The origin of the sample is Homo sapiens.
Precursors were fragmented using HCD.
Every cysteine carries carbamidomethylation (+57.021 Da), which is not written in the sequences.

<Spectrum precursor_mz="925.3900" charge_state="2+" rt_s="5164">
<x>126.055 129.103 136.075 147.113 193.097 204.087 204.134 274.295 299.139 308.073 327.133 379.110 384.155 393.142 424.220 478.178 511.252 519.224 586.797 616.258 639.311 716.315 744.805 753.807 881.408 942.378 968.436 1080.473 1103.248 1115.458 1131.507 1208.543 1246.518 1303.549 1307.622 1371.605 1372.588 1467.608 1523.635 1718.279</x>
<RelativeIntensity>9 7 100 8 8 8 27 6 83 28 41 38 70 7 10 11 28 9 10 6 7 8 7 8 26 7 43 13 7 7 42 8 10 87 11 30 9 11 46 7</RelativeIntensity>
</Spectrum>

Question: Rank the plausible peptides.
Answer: YYGYGDYSNQQSGYGK
Conf.: 99%
Alternative assignments: -

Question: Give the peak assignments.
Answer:
  147.113 y1
  204.134 y2
  424.220 y4
  511.252 y5
  639.311 y6
  881.408 y8
  968.436 y9
  1131.507 y10
  1246.518 y11
  1303.549 y12
  1523.635 y14
  327.133 b2
  384.155 b3
  129.103 y1-H2O
  753.807 y14-NH3++
  299.139 a2
  393.142 int(GYGD)
  136.075 imm Y

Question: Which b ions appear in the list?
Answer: b2 and b3.

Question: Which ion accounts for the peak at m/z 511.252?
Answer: m/z 511.252 corresponds to y5, i.e. the last 5 residues (SGYGK), charge 1+.